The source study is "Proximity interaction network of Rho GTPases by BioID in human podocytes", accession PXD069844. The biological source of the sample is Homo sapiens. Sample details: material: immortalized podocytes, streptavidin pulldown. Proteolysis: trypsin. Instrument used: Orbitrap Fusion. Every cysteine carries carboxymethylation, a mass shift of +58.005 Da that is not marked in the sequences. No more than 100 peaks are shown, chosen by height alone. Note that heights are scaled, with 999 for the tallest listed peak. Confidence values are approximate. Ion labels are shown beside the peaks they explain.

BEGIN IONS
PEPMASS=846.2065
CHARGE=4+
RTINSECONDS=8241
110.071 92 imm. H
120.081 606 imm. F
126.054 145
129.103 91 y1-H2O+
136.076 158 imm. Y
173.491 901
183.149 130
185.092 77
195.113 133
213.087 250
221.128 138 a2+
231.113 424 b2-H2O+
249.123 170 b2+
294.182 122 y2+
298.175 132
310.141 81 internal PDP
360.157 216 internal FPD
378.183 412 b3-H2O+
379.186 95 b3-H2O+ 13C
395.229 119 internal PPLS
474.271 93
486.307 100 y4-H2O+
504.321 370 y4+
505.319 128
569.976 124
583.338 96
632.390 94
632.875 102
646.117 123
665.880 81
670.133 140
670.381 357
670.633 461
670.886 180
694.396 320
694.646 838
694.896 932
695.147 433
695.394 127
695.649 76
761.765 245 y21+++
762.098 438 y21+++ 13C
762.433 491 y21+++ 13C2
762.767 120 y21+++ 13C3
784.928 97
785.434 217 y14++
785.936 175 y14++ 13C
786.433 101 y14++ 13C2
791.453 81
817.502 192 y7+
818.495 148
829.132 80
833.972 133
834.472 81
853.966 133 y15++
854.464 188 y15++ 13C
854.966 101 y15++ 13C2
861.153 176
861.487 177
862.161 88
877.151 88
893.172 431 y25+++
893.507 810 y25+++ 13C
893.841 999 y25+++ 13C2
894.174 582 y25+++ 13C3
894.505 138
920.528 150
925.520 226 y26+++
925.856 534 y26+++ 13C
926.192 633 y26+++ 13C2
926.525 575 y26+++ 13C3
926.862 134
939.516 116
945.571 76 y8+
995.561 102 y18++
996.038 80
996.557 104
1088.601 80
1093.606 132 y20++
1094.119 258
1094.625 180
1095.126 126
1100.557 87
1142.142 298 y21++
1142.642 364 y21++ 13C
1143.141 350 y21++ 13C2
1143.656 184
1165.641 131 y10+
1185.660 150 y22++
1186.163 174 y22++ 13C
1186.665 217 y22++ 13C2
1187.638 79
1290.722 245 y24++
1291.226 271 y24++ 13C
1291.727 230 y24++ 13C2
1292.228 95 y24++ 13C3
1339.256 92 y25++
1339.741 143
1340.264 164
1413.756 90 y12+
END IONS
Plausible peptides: {"FTFPDPPPLSPPVLGLHGVTFGYQGQKPLFK": "99%"}
Mods: none
Calculated monoisotopic mass: 3380.7962 Da
Precursor error: +0.2 ppm
Cleavages seen: 16 of 30
Observed mass: 3380.797 Da
Order not shown by the fragments: F1-T2, F3-D5, P8-L9, P12-V13, L14-L16, G18-V19, T20-F21, G22-Y23, G25-K27, P28-L29, F30-K31